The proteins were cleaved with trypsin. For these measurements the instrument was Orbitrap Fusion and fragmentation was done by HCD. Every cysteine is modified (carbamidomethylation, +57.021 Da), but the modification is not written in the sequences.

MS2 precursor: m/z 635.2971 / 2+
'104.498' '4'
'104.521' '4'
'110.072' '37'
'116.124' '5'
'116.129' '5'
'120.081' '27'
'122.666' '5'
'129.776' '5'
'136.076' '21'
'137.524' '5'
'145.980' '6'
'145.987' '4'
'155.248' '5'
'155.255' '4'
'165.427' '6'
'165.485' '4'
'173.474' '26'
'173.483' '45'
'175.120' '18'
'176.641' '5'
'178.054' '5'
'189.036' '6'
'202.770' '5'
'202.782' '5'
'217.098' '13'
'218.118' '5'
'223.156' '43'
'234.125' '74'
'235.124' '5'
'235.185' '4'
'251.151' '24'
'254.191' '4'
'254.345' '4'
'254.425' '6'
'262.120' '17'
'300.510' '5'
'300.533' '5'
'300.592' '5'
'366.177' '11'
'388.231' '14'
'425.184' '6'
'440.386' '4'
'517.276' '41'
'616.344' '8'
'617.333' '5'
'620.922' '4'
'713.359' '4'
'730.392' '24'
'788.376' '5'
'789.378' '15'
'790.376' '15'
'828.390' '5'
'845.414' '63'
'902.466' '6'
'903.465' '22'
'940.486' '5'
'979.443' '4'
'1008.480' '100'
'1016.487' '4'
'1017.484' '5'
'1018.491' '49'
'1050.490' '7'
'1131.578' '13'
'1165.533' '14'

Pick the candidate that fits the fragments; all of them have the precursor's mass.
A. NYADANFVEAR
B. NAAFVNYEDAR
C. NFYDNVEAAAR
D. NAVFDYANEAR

C, i.e. NFYDNVEAAAR.

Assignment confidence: very high
Peaks accounted for: 1008.480 [y9+], 234.125 [a2+], 845.414 [y8+], 517.276 [y5+], 120.081 [immonium F], 730.392 [y7+], 136.076 [immonium Y], 175.120 [y1+], 262.120 [b2+], 388.231 [y4+], 616.344 [y6+], 425.184 [b3+], 828.390 [y8-NH3+], 713.359 [y7-NH3+]